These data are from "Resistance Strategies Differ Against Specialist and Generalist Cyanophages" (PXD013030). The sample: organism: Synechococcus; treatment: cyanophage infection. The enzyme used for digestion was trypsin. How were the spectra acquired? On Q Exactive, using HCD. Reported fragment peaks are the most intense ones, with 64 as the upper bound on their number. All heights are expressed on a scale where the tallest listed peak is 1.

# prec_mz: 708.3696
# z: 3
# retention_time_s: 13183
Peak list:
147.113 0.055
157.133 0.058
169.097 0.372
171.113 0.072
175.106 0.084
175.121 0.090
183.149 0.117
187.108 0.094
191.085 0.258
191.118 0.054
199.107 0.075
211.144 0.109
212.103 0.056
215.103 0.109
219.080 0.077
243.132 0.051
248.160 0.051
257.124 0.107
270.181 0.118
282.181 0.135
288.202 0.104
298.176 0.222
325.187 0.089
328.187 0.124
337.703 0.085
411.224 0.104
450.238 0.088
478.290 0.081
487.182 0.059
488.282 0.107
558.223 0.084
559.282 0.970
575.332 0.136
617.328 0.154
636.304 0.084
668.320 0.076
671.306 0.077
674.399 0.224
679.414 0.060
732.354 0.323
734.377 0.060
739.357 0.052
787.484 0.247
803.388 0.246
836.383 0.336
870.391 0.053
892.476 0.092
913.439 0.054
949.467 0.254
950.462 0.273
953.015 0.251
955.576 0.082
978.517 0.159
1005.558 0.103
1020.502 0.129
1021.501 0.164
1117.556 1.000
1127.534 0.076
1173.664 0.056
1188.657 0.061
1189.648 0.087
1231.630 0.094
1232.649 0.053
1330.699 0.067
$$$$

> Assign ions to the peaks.
y1 +R (175.121), y2 +L (288.202), y4 +AE (488.282), y5 +E (617.328), y6 +D (732.354), y7 +A (803.388), y8 +F (950.462), y9 +A (1021.501), y11 +LP (1231.630), y12 +V (1330.699), y13^2 +H (734.377), y17^2 (953.015), b2 +SM (219.080), b8 (892.476), b9 +L (1005.558), b11 +PA (1173.664), a2 (191.085), int LPA (282.181), int PNL (325.187), int PNLLH (575.332), int PNLLHV (674.399)

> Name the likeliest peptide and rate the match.
1. SMPNLLHVLPAFADEAELR 0.99

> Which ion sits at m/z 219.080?
Peak at m/z 219.080, assigned b2: the first 2 residues (SM), charge 1+.